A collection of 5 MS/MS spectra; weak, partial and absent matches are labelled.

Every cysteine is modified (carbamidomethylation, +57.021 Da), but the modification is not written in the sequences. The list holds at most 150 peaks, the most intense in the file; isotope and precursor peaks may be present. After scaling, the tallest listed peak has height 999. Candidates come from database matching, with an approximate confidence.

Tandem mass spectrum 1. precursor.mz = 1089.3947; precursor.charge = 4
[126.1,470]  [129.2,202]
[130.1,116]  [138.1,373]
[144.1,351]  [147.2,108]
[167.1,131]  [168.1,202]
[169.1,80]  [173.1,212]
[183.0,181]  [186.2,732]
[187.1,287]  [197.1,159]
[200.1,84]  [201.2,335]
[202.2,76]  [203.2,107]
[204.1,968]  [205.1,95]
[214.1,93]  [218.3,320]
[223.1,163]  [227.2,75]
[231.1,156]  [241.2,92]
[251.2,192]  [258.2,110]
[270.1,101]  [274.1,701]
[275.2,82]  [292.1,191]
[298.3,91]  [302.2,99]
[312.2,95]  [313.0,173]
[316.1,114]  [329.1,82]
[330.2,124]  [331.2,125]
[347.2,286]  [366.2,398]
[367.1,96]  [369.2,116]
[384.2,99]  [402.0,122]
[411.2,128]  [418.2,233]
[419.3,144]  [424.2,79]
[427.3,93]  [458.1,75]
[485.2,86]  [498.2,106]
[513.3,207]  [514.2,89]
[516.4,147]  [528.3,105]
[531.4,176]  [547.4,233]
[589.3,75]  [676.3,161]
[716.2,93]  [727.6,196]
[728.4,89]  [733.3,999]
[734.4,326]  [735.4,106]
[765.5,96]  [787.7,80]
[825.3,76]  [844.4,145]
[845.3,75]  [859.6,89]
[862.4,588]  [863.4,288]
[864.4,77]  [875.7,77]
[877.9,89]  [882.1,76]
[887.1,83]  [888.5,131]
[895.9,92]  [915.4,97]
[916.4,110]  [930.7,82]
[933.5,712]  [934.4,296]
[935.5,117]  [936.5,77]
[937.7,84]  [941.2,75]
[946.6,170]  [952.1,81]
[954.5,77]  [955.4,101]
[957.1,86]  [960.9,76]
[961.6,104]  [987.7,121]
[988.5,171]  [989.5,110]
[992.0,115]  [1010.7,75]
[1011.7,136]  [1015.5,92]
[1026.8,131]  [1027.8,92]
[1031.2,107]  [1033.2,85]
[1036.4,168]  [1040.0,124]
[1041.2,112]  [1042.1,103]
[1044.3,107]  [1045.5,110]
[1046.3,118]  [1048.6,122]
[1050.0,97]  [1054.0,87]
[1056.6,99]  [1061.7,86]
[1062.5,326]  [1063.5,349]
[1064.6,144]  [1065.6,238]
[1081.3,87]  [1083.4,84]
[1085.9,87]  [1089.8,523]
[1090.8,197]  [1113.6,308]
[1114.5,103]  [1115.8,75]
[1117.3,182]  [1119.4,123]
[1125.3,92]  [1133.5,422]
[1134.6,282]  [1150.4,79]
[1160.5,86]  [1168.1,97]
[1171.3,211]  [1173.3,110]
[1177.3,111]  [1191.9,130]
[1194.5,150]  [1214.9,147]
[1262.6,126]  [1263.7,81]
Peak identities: y7 733.3; y9 933.5; y5++ 274.1; y8 862.4; y11 1133.5; y7 M+1 734.4; y10 1062.5; y2 218.3; y9 M+1 934.4; y8 M+1 863.4; y3 347.2; y11 M+1 1134.6; y4 418.2; y5 547.4; b5-H2O 513.3; b17++ 988.5; y6 676.3; y12 1262.6; b3 331.2; y9-NH3 916.4; y1 147.2; b2 203.2; b5-H2O M+1 514.2; y20++ 1061.7; y19++ 1033.2; y2-H2O 200.1; y12 M+1 1263.7; b9 941.2
Hits:
- SDQAEEGGS[+79.9663]EKEGS[+79.9663]S[+79.9663]EKEEGEQEEGETEAEAEGEEAEAK (65%)
- SDQAEEGGS[+79.9663]EKEGS[+79.9663]SEKEEGEQEEGET[+79.9663]EAEAEGEEAEAK (10%)
- SDQAEEGGS[+79.9663]EKEGSS[+79.9663]EKEEGEQEEGET[+79.9663]EAEAEGEEAEAK (10%)
- SDQAEEGGSEKEGS[+79.9663]S[+79.9663]EKEEGEQEEGET[+79.9663]EAEAEGEEAEAK (5%)
Positional isomers that this scan does not fully resolve.
Measured neutral mass: 4353.550 Da

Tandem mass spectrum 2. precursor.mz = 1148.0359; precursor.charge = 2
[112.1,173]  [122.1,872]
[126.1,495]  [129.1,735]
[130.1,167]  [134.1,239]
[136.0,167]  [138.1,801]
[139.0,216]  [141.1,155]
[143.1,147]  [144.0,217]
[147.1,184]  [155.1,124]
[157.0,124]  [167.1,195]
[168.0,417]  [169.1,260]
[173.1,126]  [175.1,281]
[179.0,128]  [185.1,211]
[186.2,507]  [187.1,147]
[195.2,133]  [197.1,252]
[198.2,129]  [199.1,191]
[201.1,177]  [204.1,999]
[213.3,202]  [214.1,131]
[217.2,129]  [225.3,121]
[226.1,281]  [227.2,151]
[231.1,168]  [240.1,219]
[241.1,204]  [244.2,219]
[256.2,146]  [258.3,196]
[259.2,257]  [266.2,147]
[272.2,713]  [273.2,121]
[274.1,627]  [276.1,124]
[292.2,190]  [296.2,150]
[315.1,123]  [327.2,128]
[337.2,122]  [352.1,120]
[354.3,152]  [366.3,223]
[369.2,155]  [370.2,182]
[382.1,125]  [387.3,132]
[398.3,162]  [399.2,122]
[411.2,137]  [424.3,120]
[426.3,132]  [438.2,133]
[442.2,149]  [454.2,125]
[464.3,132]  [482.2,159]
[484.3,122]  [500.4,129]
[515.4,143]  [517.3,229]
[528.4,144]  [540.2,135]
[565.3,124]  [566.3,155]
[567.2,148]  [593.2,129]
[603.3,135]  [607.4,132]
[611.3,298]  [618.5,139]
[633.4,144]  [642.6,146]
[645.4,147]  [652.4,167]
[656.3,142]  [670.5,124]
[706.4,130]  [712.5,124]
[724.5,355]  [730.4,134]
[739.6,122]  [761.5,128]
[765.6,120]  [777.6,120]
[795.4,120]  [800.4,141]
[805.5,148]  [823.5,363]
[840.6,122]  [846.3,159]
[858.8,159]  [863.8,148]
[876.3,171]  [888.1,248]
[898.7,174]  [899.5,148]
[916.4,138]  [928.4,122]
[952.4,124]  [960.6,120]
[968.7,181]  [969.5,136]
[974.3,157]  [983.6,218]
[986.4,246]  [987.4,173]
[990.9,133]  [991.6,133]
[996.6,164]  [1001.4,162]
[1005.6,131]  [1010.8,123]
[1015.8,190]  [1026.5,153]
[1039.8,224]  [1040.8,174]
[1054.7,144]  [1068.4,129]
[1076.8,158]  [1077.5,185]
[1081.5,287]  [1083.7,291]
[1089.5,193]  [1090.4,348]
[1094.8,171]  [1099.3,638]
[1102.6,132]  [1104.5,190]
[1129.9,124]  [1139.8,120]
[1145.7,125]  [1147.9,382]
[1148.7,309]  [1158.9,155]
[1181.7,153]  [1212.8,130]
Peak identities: y2 272.2; precursor-H3PO4++ 1099.3; b8 823.5; b7 724.5; b6 611.3; y1 175.1; b9 986.4; b2-H2O 199.1; b9 M+1 987.4; Y immonium 136.0; y10-H3PO4 996.6; b5 482.2; y11 1181.7; b3 354.3; y4-H3PO4 442.2; y8-H3PO4 800.4; b4 411.2; y4 540.2; b5-H2O 464.3; b7-H2O 706.4; b2 217.2; y6 712.5; a8 795.4
Hits:
- TDHGAEIVYKSPVVSGDTS[+79.9663]PR (95%)
Modified residues: phosphorylation on S19 | Matched intensity: 17% | Measured neutral mass: 2294.057 Da

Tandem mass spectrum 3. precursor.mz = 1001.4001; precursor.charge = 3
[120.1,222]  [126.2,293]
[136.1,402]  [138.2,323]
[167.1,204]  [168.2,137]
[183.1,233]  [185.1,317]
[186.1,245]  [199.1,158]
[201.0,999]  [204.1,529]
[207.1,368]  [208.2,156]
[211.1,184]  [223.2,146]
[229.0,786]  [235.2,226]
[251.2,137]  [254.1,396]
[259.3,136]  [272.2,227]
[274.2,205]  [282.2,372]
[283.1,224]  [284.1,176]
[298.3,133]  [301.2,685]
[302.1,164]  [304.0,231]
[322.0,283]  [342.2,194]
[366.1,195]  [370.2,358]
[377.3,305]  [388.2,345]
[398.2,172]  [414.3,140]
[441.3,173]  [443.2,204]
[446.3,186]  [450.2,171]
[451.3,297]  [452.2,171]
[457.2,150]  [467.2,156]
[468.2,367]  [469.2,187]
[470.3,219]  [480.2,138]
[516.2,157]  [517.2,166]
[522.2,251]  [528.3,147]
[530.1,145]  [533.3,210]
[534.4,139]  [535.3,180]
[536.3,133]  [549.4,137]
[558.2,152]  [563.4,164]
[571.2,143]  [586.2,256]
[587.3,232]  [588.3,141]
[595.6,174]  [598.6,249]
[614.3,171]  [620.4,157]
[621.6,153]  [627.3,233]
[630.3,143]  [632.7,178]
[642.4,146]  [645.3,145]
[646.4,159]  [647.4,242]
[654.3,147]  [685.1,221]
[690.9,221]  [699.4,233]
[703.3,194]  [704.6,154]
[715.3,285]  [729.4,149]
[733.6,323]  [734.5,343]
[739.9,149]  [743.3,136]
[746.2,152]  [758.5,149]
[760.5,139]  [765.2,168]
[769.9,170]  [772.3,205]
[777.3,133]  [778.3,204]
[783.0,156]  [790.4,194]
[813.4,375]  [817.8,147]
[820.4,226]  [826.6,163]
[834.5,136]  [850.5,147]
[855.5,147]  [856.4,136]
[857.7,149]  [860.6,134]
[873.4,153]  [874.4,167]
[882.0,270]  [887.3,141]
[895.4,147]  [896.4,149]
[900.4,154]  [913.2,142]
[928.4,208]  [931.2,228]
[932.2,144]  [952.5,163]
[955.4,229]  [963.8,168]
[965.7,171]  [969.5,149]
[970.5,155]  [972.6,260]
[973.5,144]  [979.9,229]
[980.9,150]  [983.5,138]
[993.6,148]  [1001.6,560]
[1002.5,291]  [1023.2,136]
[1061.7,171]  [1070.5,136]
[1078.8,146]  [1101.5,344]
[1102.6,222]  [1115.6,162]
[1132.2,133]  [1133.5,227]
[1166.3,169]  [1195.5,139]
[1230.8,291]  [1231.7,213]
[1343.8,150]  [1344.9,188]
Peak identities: y3 301.2; y2 204.1; Y immonium 136.1; y7 813.4; a2 207.1; y4 468.2; y4-H3PO4 370.2; y21-H3PO4++ 1101.5; y13++ 734.5; y18++ 979.9; b2 235.2; F immonium 120.1; b7-H2O 772.3; b6 703.3; b7 790.4; b5-H2O 614.3; y4-H2O 450.2; y15++ 826.6; b4-H2O 467.2; y14++ 783.0
Hits:
- AYSYFASSS[+79.9663]PPLSPSSPSES[+79.9663]PTFS[+79.9663]PGK (55%)
- AYSYFASSSPPLS[+79.9663]PSSPSES[+79.9663]PTFS[+79.9663]PGK (15%)
- AYSYFASS[+79.9663]SPPLSPSSPSES[+79.9663]PTFS[+79.9663]PGK (10%)
- AYS[+79.9663]YFASSSPPLSPSS[+79.9663]PSESPTFS[+79.9663]PGK (5%)
Positional isomers that this scan does not fully resolve.
Measured neutral mass: 3001.178 Da

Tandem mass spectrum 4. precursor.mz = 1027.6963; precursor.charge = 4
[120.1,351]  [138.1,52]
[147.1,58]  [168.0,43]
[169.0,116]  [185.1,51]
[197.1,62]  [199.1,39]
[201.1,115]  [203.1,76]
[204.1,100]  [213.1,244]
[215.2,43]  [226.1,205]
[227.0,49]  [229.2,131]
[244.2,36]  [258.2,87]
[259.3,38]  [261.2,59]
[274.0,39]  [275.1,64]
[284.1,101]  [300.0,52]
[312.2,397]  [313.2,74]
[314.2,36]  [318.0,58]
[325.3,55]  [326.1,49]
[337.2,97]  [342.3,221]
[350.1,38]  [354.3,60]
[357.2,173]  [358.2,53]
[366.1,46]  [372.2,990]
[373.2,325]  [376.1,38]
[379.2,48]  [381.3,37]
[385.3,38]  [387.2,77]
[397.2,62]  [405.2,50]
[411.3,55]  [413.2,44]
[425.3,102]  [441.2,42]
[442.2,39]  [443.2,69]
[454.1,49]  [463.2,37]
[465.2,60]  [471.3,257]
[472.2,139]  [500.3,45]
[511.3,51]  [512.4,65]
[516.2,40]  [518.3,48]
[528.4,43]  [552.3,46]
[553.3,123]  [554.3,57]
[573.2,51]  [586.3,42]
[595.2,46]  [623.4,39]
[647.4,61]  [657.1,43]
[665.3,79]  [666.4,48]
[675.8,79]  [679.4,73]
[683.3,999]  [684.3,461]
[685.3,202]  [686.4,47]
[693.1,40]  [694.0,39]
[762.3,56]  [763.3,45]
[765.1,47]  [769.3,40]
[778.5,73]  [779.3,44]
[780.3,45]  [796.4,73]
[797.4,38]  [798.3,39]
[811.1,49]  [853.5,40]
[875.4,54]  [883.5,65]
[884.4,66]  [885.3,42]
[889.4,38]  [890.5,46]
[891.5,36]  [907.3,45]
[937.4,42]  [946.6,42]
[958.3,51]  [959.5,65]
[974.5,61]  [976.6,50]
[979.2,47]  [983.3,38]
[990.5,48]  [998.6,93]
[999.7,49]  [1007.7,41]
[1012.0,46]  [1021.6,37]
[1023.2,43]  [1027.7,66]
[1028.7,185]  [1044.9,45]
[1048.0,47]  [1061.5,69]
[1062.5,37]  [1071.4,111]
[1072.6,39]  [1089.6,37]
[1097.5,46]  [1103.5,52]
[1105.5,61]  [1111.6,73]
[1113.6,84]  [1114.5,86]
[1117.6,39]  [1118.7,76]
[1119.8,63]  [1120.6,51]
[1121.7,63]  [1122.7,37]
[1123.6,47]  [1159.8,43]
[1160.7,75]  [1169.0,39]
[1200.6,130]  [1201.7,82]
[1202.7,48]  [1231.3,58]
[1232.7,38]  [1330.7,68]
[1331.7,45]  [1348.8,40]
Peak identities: y6 683.3; y3 372.2; y6 M+1 684.3; F immonium 120.1; y3 M+1 373.2; y4 471.3; y6++ 342.3; b3 357.2; b2 229.2; y11 1200.6; b5 553.3; a2 201.1; y9 998.6; y2-NH3 258.2; y10 1113.6; y11 M+1 1201.7; y7 796.4; y7-H2O 778.5; b12 1330.7; b8-H2O 884.4; y8 883.5; y2 275.1; y1 147.1; b5 M+1 554.3; b3 M+1 358.2; y9 M+1 999.7; b18-H3PO4++ 1012.0; b12 M+1 1331.7; y7-H2O M+1 779.3; y5 586.3; b8-H2O M+1 885.3; y7 M+1 797.4
Hits:
- VEQPVPDHSELVEDS[+79.9663]S[+79.9663]PDSEPVDLFSDDSIPDVPQK (45%)
- VEQPVPDHSELVEDSS[+79.9663]PDS[+79.9663]EPVDLFSDDSIPDVPQK (35%)
- VEQPVPDHSELVEDS[+79.9663]SPDS[+79.9663]EPVDLFSDDSIPDVPQK (10%)
- VEQPVPDHS[+79.9663]ELVEDSS[+79.9663]PDSEPVDLFSDDSIPDVPQK (5%)
Positional isomers that this scan does not fully resolve.
Measured neutral mass: 4106.756 Da

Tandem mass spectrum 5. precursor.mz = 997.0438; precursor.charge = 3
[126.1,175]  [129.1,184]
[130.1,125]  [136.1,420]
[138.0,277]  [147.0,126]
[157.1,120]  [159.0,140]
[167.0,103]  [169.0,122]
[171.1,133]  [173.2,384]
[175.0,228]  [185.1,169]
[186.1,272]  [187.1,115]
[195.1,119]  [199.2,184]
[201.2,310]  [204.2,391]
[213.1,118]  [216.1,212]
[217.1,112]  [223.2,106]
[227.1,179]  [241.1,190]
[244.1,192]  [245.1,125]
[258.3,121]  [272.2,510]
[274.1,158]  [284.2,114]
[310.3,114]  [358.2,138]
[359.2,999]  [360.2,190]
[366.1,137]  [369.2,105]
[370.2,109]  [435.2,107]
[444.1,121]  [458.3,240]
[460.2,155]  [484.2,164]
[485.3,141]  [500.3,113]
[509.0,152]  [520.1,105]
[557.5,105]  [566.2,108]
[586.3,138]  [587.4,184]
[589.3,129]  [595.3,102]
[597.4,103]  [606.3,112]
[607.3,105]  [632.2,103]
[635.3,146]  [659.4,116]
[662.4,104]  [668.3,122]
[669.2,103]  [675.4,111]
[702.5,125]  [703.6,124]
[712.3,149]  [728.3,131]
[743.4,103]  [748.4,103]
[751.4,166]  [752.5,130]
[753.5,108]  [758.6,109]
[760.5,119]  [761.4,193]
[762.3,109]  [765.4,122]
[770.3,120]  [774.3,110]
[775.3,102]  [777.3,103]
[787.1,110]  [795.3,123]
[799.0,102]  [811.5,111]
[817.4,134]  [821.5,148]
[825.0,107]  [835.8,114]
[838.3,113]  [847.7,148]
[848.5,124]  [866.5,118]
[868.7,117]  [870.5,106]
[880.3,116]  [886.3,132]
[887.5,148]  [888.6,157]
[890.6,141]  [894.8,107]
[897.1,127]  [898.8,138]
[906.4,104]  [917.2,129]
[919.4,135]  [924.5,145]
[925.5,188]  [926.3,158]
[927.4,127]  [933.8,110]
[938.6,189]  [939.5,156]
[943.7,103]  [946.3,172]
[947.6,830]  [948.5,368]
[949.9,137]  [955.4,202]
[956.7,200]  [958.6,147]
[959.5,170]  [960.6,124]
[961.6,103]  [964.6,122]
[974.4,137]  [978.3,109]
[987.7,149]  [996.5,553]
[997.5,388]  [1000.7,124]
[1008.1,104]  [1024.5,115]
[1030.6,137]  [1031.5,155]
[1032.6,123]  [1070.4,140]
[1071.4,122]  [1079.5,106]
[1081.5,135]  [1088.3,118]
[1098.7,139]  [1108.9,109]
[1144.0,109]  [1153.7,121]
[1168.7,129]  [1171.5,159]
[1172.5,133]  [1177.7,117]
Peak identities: y3 359.2; y2 272.2; Y immonium 136.1; a2 173.2; b2 201.2; y4 458.3; y3 M+1 360.2; y5 587.4; y7 817.4; b8 886.3; y9 1071.4; b15++ 770.3; b5-NH3 566.2
Hits:
- SISQS[+79.9663]STDSYSSAASYTDS[+79.9663]SDDEVSPR (15%)
- SISQS[+79.9663]STDSYSSAASYTDSS[+79.9663]DDEVSPR (10%)
- SIS[+79.9663]QSSTDSYSSAASYTDS[+79.9663]SDDEVSPR (10%)
- SIS[+79.9663]QSSTDSYSSAASYTDSS[+79.9663]DDEVSPR (10%)
Positional isomers that this scan does not fully resolve.
Measured neutral mass: 2988.110 Da

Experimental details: The specimen is from Homo sapiens. MS/MS acquired on Orbitrap Fusion Lumos. Low-resolution MS/MS; allow 0.5 m/z on fragment masses.